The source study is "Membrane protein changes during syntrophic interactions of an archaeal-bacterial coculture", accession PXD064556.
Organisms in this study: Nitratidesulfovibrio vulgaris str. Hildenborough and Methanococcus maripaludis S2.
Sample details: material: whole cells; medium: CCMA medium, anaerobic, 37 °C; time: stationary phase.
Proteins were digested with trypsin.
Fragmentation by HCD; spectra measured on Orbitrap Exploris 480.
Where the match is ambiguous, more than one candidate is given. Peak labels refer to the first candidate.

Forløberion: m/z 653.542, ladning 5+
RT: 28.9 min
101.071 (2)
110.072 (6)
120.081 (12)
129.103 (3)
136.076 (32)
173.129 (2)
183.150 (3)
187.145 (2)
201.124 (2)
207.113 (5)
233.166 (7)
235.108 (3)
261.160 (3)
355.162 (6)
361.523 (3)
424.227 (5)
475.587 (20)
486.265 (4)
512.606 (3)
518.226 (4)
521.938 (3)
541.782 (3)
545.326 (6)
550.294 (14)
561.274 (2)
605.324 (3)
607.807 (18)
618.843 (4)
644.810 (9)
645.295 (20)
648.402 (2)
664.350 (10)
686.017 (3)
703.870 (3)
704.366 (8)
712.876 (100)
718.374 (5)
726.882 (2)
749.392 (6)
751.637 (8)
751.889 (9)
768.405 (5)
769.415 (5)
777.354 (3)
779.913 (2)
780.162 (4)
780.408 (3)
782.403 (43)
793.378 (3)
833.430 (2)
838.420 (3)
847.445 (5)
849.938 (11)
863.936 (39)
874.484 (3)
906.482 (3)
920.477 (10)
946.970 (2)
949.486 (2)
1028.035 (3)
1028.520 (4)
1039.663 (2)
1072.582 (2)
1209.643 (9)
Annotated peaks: {"y5": 648.402, "y9 2+": 550.294, "y10 2+ +D": 607.807, "y11 2+ +I": 664.350, "y12 2+ +P": 712.876, "y12 3+": 475.587, "y13 2+ +L": 769.415, "y17 2+": 1028.035, "b2 +FI": 261.160, "b7": 874.484, "b9 +PT": 1072.582, "b10 +H": 1209.643, "b10 2+": 605.324, "b12 2+ +PE": 718.374, "b13 2+ +Q": 782.403, "b13 3+": 521.938, "b14 2+ +Y": 863.936, "b15 2+ +L": 920.477, "y9-NH3 2+": 541.782, "y12-H2O 2+": 703.870, "y12-NH3 2+": 704.366, "a2": 233.166, "PEQ internal": 355.162, "PEQY internal": 518.226, "immonium Q": 101.071, "immonium H": 110.072, "immonium F": 120.081, "immonium Y": 136.076}
Candidates, best first:
- FILRTENPTHPEQYLPIDQHADRIFGR, probability 0.99
Mods: none
Calculated mass: 3262.6636 Da
Bonds covered: 12 of 26
Measured neutral mass: 3262.674 Da
Residues the ladder does not order: F1-I2, L3-N7, P8-T9, P11-E12, Q19-D22, R23-R27